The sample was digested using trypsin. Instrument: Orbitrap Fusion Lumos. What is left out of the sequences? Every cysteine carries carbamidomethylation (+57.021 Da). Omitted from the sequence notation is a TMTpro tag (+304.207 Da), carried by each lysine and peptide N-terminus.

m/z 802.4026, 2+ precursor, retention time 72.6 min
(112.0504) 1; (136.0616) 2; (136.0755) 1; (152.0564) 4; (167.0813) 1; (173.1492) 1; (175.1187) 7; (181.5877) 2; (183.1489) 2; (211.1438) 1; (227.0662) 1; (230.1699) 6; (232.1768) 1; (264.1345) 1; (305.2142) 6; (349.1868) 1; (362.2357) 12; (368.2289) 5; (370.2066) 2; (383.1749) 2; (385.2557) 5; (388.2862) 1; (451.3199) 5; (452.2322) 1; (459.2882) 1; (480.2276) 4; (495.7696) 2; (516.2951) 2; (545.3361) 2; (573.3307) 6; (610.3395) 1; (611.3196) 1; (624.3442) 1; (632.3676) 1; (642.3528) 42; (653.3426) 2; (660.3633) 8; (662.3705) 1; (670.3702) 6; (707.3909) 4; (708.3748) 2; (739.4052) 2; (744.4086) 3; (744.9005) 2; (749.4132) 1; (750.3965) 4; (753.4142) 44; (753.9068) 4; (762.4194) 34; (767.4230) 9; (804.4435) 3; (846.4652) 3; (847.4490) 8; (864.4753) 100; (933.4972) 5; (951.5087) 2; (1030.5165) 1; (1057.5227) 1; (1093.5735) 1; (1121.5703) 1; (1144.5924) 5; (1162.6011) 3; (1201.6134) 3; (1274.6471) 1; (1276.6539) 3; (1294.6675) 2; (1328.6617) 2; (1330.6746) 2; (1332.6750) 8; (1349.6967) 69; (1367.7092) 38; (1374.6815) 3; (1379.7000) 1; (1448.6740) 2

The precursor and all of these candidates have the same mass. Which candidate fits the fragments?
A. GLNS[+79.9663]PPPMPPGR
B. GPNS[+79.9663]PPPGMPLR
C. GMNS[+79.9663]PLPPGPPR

Answer: B

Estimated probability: 99%
Marked peaks: 864.4753 [y8]; 753.4142 [precursor-H3PO4++]; 642.3528 [b4-H3PO4]; 362.2357 [b1]; 767.4230 [y7]; 847.4490 [y8-NH3]; 175.1187 [y1]; 573.3307 [b3]; 305.2142 [intact tag]; 670.3702 [y6]; 385.2557 [y3]; 1144.5924 [y11-H3PO4]; 368.2289 [y3-NH3]; 750.3965 [y7-NH3]; 480.2276 [internal-PPPGM]; 516.2951 [y4]; 383.1749 [internal-PPGM]; 653.3426 [y6-NH3]; 183.1489 [internal-PL-CO]; 739.4052 [b5-H3PO4]; 545.3361 [a3]; 211.1438 [internal-PL]; 1121.5703 [b9-H3PO4]; 349.1868 [internal-PPPG]; 459.2882 [b2]